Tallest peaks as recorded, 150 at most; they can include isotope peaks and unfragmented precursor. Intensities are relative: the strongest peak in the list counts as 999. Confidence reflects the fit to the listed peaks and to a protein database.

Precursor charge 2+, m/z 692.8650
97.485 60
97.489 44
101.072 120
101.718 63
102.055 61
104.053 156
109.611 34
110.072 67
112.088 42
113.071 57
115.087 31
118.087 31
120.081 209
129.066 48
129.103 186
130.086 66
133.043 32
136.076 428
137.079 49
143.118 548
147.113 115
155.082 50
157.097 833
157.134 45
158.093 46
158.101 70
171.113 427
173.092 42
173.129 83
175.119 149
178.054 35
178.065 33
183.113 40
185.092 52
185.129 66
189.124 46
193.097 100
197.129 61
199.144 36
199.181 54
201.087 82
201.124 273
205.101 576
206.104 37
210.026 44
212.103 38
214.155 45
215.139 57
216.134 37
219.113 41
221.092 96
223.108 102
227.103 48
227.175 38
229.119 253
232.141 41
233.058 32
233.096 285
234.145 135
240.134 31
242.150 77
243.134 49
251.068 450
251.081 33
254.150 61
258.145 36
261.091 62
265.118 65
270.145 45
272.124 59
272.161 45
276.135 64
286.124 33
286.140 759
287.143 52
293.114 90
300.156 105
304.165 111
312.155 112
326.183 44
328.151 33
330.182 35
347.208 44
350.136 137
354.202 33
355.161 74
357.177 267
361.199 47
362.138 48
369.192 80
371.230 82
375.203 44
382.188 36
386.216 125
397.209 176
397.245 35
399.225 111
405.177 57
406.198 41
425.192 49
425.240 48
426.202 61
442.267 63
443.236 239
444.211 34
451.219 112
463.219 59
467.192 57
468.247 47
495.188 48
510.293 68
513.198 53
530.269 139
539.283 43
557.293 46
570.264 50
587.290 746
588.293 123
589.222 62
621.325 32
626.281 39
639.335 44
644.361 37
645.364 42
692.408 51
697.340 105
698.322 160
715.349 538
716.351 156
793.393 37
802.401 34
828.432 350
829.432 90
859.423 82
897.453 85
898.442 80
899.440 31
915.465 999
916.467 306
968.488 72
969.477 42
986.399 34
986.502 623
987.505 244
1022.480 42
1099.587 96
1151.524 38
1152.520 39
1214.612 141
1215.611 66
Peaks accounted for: 175.119 = y1; 232.141 = y2; 386.216 = y4; 443.236 = y5; 530.269 = y6; 587.290 = y7; 715.349 = y8; 828.432 = y9; 915.465 = y10; 986.502 = y11; 1099.587 = y12; 1214.612 = y13; 171.113 = b2; 286.140 = b3; 399.225 = b4; 557.293 = b6; 158.093 = y1-17; 369.192 = y4-17; 570.264 = y7-17; 697.340 = y8-18; 698.322 = y8-17; 897.453 = y10-18; 898.442 = y10-17; 968.488 = y11-18; 969.477 = y11-17; 539.283 = b6-18; 143.118 = a2; 258.145 = a3; 371.230 = a4; 155.082 = int. GP; 157.134 = int. LA-28; 173.129 = int. SL-28; 183.113 = int. SL-18; 185.129 = int. LA; 201.124 = int. SL; 212.103 = int. GPG; 214.155 = int. LQ-28; 229.119 = int. ID; 242.150 = int. LQ; 254.150 = int. LAS-18; 272.161 = int. LAS; 300.156 = int. DLA; 101.072 = imm(Q); 112.088 = imm(R-17); 287.143 = b3 M+1; 588.293 = y7 M+1; 716.351 = y8 M+1; 829.432 = y9 M+1; 899.440 = y10-17 M+1; 916.467 = y10 M+1; 987.505 = y11 M+1; 1215.611 = y13 M+1
Putative IDs:
  GIDLASLQGSGPGGR (prob. 99%)
PTMs: none
Share of listed intensity explained: 53%
Observed mass: 1383.715 Da
Order not fixed by the main ion series: G1-I2, P12-G13

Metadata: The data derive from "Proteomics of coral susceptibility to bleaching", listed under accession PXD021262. The sample: organism: Montipora capitata; material: coral tissue and skeletal matrix. Cleaved with trypsin. Which instrument and fragmentation? Q Exactive and HCD.